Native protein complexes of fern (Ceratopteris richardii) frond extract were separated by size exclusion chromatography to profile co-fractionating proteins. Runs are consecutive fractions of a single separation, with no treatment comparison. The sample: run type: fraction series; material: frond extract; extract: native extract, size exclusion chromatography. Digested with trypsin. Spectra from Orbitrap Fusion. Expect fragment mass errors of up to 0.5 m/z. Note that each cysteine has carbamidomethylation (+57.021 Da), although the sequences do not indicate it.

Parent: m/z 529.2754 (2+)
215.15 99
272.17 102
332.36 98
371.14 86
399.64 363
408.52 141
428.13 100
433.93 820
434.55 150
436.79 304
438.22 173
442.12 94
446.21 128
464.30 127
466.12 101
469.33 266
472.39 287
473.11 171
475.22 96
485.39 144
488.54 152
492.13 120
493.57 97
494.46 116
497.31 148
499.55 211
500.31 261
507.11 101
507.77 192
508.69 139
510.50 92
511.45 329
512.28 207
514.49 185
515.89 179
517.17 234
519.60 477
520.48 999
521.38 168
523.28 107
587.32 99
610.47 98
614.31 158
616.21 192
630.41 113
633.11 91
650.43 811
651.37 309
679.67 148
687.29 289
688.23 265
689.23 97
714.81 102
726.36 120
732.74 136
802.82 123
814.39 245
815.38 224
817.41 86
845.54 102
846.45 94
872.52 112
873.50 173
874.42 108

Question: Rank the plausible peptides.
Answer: LEQAFHQGK, 0.99

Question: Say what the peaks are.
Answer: 215.15 a2, 371.14 b3, 442.12 b4, 469.33 y4, 520.48 p-H2O++, 616.21 y5, 687.29 y6, 726.36 b6

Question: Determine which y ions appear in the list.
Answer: y4, y5 and y6.

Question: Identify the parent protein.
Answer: NAD(P)H dehydrogenase (quinone) (KP509_35G040600, A0A8T2QGB4), residues 182 to 190.

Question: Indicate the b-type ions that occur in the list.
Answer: b3, b4 and b6.